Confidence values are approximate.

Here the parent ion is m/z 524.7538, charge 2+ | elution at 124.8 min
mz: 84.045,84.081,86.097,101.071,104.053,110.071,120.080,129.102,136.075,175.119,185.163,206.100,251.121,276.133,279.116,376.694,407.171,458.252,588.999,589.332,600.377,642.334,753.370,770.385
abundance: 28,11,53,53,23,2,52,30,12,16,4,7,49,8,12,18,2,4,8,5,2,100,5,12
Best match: MFQPSPWR (0.95)
Molecular formula: C49H69N13O11S; Calculated mass: 1047.4960 Da; Explained intensity: 74%; Bond coverage: 4 of 7; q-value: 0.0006; Source protein: Probable cysteine desulfurase (csdA, Q9Z408); Location: 1-8; Taxon: Pseudomonas putida; Precursor neutral mass: 1047.493 Da; Order not fixed by the main ion series: M1-F2, P4-S5, P6-W7
Identified fragments:
y1 +R	175.119
y3 +PW	458.252
y5 +PS	642.334
y6 +Q	770.385
b2 +MF	279.116
b3 +Q	407.171
y6-NH3	753.370
y6-H2O++	376.694
a2	251.121
FQ internal	276.133
imm(Q-NH3)	84.045
imm(Q)	101.071
imm(M)	104.053
imm(F)	120.080

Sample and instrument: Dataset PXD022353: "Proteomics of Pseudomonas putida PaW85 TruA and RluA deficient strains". The origin of the sample is Pseudomonas putida KT2440. Experimental condition: strain: PaW85 (KT2440 isogenic); material: whole cells; genotype: rluA deletion; medium: M9 glucose + casamino acids; time: mid-log phase. Digest: trypsin. Acquisition instrument: LTQ Orbitrap XL.